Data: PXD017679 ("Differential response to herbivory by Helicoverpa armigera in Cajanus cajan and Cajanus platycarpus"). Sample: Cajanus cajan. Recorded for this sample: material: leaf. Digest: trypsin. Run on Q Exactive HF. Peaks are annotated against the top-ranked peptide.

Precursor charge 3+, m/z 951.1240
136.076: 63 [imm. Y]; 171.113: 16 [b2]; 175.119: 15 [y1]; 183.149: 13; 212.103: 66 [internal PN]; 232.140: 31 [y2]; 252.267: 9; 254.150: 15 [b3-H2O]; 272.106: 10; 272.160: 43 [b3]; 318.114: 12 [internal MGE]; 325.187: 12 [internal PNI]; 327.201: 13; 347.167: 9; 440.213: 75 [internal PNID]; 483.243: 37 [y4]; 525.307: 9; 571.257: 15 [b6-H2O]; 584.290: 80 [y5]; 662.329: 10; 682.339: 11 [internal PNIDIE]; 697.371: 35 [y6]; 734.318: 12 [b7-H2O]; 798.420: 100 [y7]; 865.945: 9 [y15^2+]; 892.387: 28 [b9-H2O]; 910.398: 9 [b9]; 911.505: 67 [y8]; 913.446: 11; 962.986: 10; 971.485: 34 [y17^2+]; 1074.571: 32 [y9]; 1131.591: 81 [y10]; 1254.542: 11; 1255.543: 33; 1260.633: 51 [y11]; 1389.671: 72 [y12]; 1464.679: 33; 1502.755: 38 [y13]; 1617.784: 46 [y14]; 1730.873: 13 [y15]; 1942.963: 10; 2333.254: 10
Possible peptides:
* LGTMGEYGTPNIDIEEGYITITHNGR (0.99)
Modified residues: none
Chemical formula: C123H191N33O43S
Mass error: +0.3 ppm
Explained intensity: 85%
Cleavages seen: 17 of 25
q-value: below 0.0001
Source protein: NAD-dependent epimerase/dehydratase domain-containing protein (KK1_030350, A0A151QY99)
Protein's organism: Cajanus cajan
Neutral mass: 2850.350 Da
Order not fixed by the main ion series: L1-G2, M4-T9, P10-N11, H23-N24